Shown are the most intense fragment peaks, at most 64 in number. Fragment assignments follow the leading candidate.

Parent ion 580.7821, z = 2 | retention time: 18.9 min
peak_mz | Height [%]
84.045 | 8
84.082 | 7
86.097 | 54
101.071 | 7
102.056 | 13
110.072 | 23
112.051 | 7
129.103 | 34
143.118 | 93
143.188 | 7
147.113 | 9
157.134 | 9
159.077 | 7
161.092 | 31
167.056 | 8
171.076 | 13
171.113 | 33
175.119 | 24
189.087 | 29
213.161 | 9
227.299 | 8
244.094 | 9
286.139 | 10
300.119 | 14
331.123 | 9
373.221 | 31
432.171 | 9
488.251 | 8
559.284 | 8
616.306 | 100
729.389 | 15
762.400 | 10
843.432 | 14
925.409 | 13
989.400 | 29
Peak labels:
175.119: y1 +R
373.221: y3 +TP
488.251: y4 +D
559.284: y5 +A
616.306: y6 +G
729.389: y7 +L
843.432: y8 +N
189.087: b2 +TS
432.171: b4 +EN
171.076: b2-H2O
300.119: b3-H2O
161.092: a2
143.118: int(LG-CO)
171.113: int(LG)
244.094: int(EN)
331.123: int(SEN)
84.045: Imm-E-H2O
86.097: Imm-L/I
102.056: Imm-E
Peptide call: TSENLGADTPR (0.99)
Mods: none
Molecular formula: C46H77N15O20
Intensity explained: 72%
Order taken from the database: T1-S2, T9-P10

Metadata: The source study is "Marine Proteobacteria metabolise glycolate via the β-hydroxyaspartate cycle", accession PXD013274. This one is from Paracoccus denitrificans PD1222. Conditions of this sample: strain: PD1222; material: cells; time: mid-exponential phase; extract: SDS lysate, tryptic peptides (SP3). The digest was prepared with trypsin. The mass spectrometer was Q Exactive.